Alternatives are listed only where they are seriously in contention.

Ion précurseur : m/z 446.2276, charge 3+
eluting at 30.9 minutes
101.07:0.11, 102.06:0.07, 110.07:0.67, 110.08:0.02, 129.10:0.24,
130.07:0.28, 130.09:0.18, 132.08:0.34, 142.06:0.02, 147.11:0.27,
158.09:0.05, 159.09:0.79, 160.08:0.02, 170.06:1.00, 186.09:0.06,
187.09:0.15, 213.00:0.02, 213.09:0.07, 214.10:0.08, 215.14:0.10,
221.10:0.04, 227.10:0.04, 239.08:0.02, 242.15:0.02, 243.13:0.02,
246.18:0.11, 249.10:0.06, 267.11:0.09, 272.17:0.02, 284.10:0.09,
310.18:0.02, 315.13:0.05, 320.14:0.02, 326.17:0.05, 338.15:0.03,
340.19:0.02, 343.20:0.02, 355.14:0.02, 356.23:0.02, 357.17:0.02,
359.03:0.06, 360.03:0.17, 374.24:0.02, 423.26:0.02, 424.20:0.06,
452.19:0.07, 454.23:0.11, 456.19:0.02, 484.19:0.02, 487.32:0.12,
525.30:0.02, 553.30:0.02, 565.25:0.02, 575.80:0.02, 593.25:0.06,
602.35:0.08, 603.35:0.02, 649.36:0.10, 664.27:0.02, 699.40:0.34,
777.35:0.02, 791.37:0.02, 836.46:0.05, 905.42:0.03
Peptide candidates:
* WNAEHPDIQVK | very strong, 99%
Mods: none | Precursor mass error: +2.9 ppm | Backbone bonds with an ion: 8 of 10 | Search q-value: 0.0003 | Order not fixed by the main ion series: N2-E4
Labelled peaks: 159.09: immonium W, 110.07: immonium H, 699.40: y6+, 147.11: y1+, 129.10: y1-H2O+, 130.09: y1-NH3+, 487.32: y4+, 454.23: internal-PDIQ, 246.18: y2+, 101.07: immonium Q, 284.10: b2-NH3+, 267.11: internal-EH, 602.35: y5+, 452.19: internal-NAEH, 213.09: internal-PD, 102.06: immonium E, 186.09: internal-NA, 249.10: internal-EH-H2O, 836.46: y7+, 158.09: internal-NA-CO, 326.17: internal-PDI, 315.13: internal-NAE, 338.15: internal-AEH, 356.23: y3-H2O+, 553.30: internal-PDIQV, 575.80: y10++, 320.14: internal-AEH-H2O, 242.15: internal-IQ, 484.19: b4-NH3+, 374.24: y3+, 355.14: b3-NH3+

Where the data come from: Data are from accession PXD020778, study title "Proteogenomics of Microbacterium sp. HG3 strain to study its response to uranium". The sample under study is from Microbacterium sp. Proteins were digested with trypsin. What were the spectra measured on? Q Exactive HF.